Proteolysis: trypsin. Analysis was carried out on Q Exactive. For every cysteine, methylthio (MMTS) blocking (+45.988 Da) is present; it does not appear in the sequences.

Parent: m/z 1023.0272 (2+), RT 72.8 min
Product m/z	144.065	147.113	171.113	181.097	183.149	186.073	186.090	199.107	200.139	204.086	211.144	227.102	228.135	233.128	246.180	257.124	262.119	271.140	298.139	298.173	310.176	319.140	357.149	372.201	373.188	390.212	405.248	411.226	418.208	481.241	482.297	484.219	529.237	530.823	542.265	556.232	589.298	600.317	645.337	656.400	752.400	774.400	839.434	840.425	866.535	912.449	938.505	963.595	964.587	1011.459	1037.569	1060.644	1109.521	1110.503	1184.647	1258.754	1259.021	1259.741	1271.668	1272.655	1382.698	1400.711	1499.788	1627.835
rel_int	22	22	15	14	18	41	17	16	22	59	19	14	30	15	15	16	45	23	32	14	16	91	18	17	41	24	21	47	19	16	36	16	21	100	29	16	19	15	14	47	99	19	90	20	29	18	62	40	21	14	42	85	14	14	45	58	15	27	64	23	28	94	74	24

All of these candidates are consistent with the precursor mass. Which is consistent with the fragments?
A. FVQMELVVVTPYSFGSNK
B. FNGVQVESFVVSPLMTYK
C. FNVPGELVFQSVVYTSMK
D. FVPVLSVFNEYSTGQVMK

It's B: FNGVQVESFVVSPLMTYK.

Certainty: 0.99
Assignments:
m/z 752.400: y6
m/z 1400.711: y12
m/z 319.140: b3
m/z 839.434: y7
m/z 1499.788: y13
m/z 1271.668: y11
m/z 938.505: y8
m/z 411.226: y3
m/z 1184.647: y10
m/z 262.119: b2
m/z 1037.569: y9
m/z 228.135: internal VQ
m/z 542.265: y4
m/z 1382.698: y12-18
m/z 390.212: a4
m/z 1627.835: y14
m/z 271.140: internal NGV
m/z 147.113: y1
m/z 200.139: internal VQ-28
m/z 529.237: b5-17
m/z 418.208: b4
m/z 211.144: internal PL
m/z 183.149: internal PL-28
m/z 310.176: y2
m/z 645.337: b6